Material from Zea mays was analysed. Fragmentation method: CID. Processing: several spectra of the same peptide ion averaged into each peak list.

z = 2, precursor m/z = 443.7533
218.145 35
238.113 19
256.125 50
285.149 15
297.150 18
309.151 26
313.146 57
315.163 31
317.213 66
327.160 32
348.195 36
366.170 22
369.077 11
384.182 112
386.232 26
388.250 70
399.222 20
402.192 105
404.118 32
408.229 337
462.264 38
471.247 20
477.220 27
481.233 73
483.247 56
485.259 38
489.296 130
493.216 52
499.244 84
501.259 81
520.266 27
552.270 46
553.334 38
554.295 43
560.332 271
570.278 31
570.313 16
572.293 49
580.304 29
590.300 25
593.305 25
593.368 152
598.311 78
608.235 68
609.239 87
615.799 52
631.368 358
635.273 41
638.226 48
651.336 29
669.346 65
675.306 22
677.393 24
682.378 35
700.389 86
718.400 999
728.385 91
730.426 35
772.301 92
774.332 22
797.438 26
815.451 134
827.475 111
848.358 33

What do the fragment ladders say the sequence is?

The precursor ion at m/z 443.7533 carries charge 2+, so its neutral mass is 885.492 Da.

Start at 19.018 (water plus a proton) and follow the y series from the C-terminus:
y2 218.145: +199.127 = possibly A + K
y3 317.213: +99.068 = V
y4 388.250: +71.037 = A
y5 489.296: +101.046 = T
y6 560.332: +71.036 = A
y7 631.368: +71.036 = A
y8 718.400: +87.032 = S
y9 815.451: +97.051 = P
What remains between the final y ion and the whole peptide (MH+)? 71.05 = A

b series read N-terminus first; origin at a proton (1.007):
b 256.125: +255.118 = residues not identified by this step
b 327.160: +71.035 = A
b 499.244: +172.084 = possibly A + T
b 570.278: +71.034 = A
b 669.346: +99.068 = V
MH+ - H2O - last b ion: 199.14 = possibly A + K

These singly charged ions give only part of the sequence: APSAATAV[gap 199.127].

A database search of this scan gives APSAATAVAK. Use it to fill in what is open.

AK accounts for the 199.127 gap (calc. 199.132).
Total: 885.492 Da calculated, 885.492 Da from the precursor.

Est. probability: 99%
Assigned peaks: 218.15 -> y_2 | 238.11 -> b_3-H2O | 256.13 -> b_3 | 309.15 -> b_4-H2O | 315.16 -> int(AATA) | 317.21 -> y_3 | 327.16 -> b_4 | 388.25 -> y_4 | 399.22 -> y_9-H2O^2+ | 408.23 -> y_9^2+ | 471.25 -> a_6 | 481.23 -> b_6-H2O | 489.30 -> y_5 | 499.24 -> b_6 | 552.27 -> b_7-H2O | 560.33 -> y_6 | 570.28 -> b_7 | 631.37 -> y_7 | 651.34 -> b_8-H2O | 669.35 -> b_8 | 700.39 -> y_8-H2O | 718.40 -> y_8 | 797.44 -> y_9-H2O | 815.45 -> y_9